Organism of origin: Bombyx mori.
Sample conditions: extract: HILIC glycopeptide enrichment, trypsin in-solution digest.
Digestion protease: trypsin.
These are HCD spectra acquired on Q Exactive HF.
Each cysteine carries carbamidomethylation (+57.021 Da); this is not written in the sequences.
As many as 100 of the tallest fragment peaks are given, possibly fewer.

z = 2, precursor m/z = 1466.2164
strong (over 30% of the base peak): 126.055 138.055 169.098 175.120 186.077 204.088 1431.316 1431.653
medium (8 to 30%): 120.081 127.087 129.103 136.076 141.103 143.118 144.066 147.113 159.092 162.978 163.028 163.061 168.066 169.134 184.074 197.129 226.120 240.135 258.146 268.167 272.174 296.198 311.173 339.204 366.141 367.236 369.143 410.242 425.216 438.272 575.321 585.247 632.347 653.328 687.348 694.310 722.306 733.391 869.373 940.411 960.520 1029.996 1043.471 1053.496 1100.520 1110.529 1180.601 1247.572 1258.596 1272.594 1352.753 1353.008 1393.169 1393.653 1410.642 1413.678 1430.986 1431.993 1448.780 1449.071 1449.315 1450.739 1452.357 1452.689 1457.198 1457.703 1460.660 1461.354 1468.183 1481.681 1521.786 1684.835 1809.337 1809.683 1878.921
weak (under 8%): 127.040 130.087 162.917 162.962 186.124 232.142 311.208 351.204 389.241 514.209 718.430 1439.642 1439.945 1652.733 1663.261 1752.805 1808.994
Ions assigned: 147.113 = y1 +K | 389.241 = y3 +LE | 575.321 = y4 +W | 632.347 = y5 +G | 733.391 = y6 +T | 960.520 = y8 +NI | 1180.601 = y10 +GY | 1450.739 = y13 +GNV | 1521.786 = y14 +A | 1684.835 = y15 +Y | 1878.921 = y17 +GH | 514.209 = b5 | 585.247 = b6 +A | 722.306 = b7 +H | 869.373 = b8 +F | 940.411 = b9 +A | 1053.496 = b10 +I | 1110.529 = b11 +G | 1247.572 = b12 +H | 1410.642 = b13 +Y | 1481.681 = b14 +A | 1652.733 = b16 +GN | 1043.471 = b20²⁺ | 1393.169 = b26²⁺ | 129.103 = y1-H2O | 130.087 = y1-NH3 | 258.146 = y2-H2O | 127.087 = a2 | 694.310 = a7 | 1457.198 = parent-H2O²⁺ | 1457.703 = parent-NH3²⁺ | 120.081 = immonium F | 136.076 = immonium Y | 159.092 = immonium W
Potential peptides:
#1 PGCQAAHFAIGHYAGNVGYNITGWLEK	very high
Modified residues: only the fixed ones
Calculated mass: 2930.3922 Da
Explained intensity: 28%
Bond coverage: 19 of 26